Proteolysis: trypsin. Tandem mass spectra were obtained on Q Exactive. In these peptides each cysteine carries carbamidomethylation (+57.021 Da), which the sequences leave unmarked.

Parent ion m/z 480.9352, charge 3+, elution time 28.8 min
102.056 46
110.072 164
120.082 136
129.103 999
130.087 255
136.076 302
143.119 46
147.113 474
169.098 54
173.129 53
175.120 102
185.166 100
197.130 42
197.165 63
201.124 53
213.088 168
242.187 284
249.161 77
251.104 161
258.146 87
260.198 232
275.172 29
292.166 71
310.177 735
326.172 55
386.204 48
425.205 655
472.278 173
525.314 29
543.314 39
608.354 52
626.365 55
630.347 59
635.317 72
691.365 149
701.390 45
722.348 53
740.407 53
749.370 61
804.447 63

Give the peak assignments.
147.113: y1
260.198: y2
472.278: y4
543.314: y5
630.347: y6
701.390: y7
201.124: b2
525.314: b5
626.365: b6
740.407: b7
129.103: y1-H2O
130.087: y1-NH3
242.187: y2-H2O
608.354: b6-H2O
173.129: a2
326.172: int. PDL

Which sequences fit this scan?
1. LSRPATNASAPDLK	99%

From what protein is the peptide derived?
Microtubule-associated protein (MAP4, A0A3Q2LJQ0), residues 1989 to 2002.

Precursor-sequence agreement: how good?
Taking 480.9317 as the calculated m/z, the error equals +7.3 ppm.

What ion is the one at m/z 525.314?
The peak at m/z 525.314 is b5: the first 5 residues (LSRPA), charge 1+.